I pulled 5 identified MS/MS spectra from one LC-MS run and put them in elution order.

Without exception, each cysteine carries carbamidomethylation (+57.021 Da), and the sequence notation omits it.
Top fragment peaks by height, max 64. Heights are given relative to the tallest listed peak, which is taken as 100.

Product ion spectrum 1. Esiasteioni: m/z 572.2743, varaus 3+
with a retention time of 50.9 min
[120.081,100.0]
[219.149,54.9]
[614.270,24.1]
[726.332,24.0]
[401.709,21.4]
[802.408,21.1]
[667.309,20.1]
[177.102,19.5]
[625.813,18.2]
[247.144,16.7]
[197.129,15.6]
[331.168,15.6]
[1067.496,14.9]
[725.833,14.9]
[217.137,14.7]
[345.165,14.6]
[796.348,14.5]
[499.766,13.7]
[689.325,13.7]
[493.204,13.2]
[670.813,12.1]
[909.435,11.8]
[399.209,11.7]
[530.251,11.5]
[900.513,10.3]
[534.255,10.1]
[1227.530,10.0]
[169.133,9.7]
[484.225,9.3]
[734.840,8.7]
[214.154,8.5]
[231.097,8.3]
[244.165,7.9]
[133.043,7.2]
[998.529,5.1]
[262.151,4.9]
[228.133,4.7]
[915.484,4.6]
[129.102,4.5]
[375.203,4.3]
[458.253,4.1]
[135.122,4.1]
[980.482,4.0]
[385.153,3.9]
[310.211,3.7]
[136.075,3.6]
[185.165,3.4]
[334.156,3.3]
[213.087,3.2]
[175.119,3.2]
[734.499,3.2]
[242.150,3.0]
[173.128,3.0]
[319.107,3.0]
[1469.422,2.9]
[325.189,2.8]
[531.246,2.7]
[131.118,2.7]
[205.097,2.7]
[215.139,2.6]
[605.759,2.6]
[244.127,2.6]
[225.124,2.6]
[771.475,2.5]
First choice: FVQLCSALEHMHSR
Chance of being right: 0.99
Lower-ranked matches: none in contention
Ions assigned: 120.081 is F immonium, 133.043 is C(cam) immonium, 175.119 is y1, 214.154 is int. QL-28, 219.149 is a2, 228.133 is int. VQ, 242.150 is int. QL, 247.144 is b2, 262.151 is y2, 319.107 is int. CSA, 334.156 is y5(2+), 375.203 is b3, 399.209 is y3, 530.251 is y4, 534.255 is y9(2+), 605.759 is y10-17(2+), 614.270 is y10(2+), 667.309 is y5, 670.813 is y11(2+), 725.833 is y12-18(2+), 726.332 is y12-17(2+), 734.840 is y12(2+), 796.348 is y6, 909.435 is y7, 980.482 is y8, 1067.496 is y9, 1227.530 is y10

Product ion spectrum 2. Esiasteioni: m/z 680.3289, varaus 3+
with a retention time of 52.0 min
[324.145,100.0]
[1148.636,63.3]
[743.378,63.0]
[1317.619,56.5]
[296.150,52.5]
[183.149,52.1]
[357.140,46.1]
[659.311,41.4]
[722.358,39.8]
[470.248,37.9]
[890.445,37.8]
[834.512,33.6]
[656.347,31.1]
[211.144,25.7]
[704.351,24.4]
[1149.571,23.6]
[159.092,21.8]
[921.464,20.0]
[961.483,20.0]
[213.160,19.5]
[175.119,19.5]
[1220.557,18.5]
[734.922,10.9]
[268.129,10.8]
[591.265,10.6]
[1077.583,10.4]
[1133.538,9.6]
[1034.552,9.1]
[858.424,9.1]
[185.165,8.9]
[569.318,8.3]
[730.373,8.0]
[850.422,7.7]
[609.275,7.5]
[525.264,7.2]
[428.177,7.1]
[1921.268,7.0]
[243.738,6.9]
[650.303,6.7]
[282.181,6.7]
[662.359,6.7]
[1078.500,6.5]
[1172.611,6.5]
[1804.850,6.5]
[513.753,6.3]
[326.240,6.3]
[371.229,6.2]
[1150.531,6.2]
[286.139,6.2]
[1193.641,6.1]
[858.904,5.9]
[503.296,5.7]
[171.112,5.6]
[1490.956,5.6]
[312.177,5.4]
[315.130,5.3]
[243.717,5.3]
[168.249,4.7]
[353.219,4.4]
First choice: HWPTSLPSGDAFSSVGTHR
Chance of being right: 0.99
Lower-ranked matches: none in contention
Ions assigned: 159.092 is W immonium, 175.119 is y1, 183.149 is int. LP-28, 211.144 is int. LP, 268.129 is int. PTS-18, 286.139 is int. PTS, 296.150 is a2, 312.177 is y2, 324.145 is b2, 357.140 is int. PSGD, 428.177 is int. PSGDA, 470.248 is y4, 569.318 is y5, 591.265 is b5-18, 609.275 is b5, 650.303 is y13-18(2+), 656.347 is y6, 659.311 is y13(2+), 704.351 is b6-18, 722.358 is b6, 743.378 is y7, 858.424 is y17(2+), 890.445 is y8, 961.483 is y9, 1078.500 is b10, 1133.538 is y11, 1220.557 is y12, 1317.619 is y13

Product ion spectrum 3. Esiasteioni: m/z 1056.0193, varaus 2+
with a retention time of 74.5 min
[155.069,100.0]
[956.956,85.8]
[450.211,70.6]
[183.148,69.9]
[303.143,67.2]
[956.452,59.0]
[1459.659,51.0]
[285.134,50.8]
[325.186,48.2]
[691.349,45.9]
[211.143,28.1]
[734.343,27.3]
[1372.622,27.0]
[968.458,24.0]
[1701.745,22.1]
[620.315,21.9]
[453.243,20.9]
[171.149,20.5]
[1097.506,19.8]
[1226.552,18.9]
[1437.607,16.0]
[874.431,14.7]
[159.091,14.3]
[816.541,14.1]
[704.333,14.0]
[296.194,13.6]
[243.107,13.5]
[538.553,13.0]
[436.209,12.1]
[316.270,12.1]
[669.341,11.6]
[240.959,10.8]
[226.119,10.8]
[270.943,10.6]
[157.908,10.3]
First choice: VVPLNQSFQENYAGIFHF as its M+1 isotope
Chance of being right: 0.85
Lower-ranked matches: none in contention
Ions assigned: 171.149 is a2, 183.148 is int. PL-28, 211.143 is int. PL, 243.107 is int. NQ, 285.134 is y2-18, 296.194 is b3, 303.143 is y2, 325.186 is int. PLN, 450.211 is y3, 453.243 is int. PLNQ, 620.315 is y5, 691.349 is y6, 956.452 is y16(2+), 956.956 is y16(2+) iso1, 968.458 is y8, 1097.506 is y9, 1372.622 is y11, 1459.659 is y12, 1701.745 is y14

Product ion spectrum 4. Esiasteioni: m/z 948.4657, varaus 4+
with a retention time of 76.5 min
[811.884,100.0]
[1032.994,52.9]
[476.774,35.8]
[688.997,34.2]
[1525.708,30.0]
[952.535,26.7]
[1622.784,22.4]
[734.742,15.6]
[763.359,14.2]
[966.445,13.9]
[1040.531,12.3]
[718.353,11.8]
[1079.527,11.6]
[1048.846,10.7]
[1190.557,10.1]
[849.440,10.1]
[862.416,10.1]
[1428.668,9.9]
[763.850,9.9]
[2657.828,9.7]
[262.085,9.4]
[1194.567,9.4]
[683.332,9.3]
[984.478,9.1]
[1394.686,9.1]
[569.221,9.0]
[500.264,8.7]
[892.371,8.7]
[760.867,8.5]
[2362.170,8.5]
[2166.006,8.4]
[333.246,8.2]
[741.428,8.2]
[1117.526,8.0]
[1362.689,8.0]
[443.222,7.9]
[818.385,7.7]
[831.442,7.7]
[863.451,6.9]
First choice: LAFDSILCEALQHNLPPFTPPPHTEDSVYPMPR as its M+1 isotope
Chance of being right: 0.90
Lower-ranked matches: none in contention
Ions assigned: 500.264 is y4, 688.997 is y18(3+), 763.359 is y13(2+), 811.884 is y14(2+), 849.440 is y7, 862.416 is y15(2+), 863.451 is b15(2+), 984.478 is y17(2+), 1032.994 is y18(2+), 1194.567 is y10, 1362.689 is y24-17(2+), 1428.668 is y12, 1525.708 is y13, 1622.784 is y14, 2362.170 is b21

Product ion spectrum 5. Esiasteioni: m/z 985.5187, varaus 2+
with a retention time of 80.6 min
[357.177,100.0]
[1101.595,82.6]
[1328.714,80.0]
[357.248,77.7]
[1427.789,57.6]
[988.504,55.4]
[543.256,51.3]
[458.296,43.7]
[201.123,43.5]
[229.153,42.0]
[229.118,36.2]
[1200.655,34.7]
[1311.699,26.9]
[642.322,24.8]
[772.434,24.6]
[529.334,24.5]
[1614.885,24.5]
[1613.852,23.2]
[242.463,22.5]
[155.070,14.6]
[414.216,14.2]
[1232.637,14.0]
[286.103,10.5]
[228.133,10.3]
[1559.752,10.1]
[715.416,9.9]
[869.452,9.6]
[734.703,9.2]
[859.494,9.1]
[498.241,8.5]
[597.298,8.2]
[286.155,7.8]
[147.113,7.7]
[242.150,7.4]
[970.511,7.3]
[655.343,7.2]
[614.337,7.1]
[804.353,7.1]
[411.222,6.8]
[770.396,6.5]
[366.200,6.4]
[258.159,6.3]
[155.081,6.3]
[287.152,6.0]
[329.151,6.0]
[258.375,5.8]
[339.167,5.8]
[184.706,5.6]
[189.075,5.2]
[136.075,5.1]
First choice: DLQWVQVLSEGWATPLK
Chance of being right: 0.99
Lower-ranked matches: none in contention
Ions assigned: 147.113 is y1, 201.123 is a2, 228.133 is int. VQ, 229.118 is b2, 242.150 is int. LQ, 258.159 is int. WV-28, 286.155 is int. WV, 339.167 is b3-18, 357.177 is b3, 357.248 is y3, 414.216 is int. QWV, 458.296 is y4, 529.334 is y5, 543.256 is b4, 642.322 is b5, 715.416 is y6, 772.434 is y7, 869.452 is b7, 970.511 is y9-18, 988.504 is y9, 1101.595 is y10, 1200.655 is y11, 1311.699 is y12-17, 1328.714 is y12, 1427.789 is y13, 1613.852 is y14

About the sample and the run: Origin (species): Homo sapiens. Sample conditions: run type: fraction series; material: primary fibroblasts, quiescent; genotype: mixed 1:1: Atg5 knockout and wild type with vector; method: SILAC 13C6 Arg/Lys heavy (wild type) vs light (Atg5-/-), high-pH fractionation, Q Exactive; silac mix: heavy wild type plus vector, light Atg5-/-; fraction: fraction 7. Fragmentation | HCD.